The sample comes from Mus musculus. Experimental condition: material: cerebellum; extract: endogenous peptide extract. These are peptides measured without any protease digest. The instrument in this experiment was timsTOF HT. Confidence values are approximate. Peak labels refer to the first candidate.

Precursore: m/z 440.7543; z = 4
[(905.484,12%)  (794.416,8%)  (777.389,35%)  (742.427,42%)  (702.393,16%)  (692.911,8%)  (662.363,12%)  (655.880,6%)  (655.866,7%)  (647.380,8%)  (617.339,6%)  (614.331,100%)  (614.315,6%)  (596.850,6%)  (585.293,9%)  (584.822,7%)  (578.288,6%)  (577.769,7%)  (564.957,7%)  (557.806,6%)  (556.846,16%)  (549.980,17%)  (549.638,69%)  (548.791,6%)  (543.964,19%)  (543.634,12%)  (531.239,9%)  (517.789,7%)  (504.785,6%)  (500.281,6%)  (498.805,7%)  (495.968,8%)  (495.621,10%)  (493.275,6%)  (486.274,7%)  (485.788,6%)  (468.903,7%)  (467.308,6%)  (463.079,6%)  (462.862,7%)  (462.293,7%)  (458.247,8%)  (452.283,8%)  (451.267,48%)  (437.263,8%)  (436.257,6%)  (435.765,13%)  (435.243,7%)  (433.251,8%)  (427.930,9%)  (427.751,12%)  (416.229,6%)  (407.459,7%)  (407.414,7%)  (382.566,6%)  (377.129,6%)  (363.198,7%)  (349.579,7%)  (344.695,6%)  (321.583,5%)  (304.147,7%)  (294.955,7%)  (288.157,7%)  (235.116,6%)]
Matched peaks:
363.198	y5-NH3++
416.229	b3-NH3
433.251	b3
435.765	y6++
436.257	parent-H2O++++
451.267	y3
493.275	y7++
500.281	int(QDKK)
548.791	y8-NH3++
549.638	y12+++
614.331	y4
647.380	b5
655.866	y10-NH3++
742.427	y5
Interpretation: LYRLTQDKKYLYR, firm, 99%
Precursor mass error: +5.7 ppm; Bonds covered: 8 of 12; Source protein: LanC-like protein 2 (Lancl2, Q9JJK2); Precursor neutral mass: 1758.988 Da; Residues whose order the peaks leave open: Y2-R3, L4-T5, L11-R13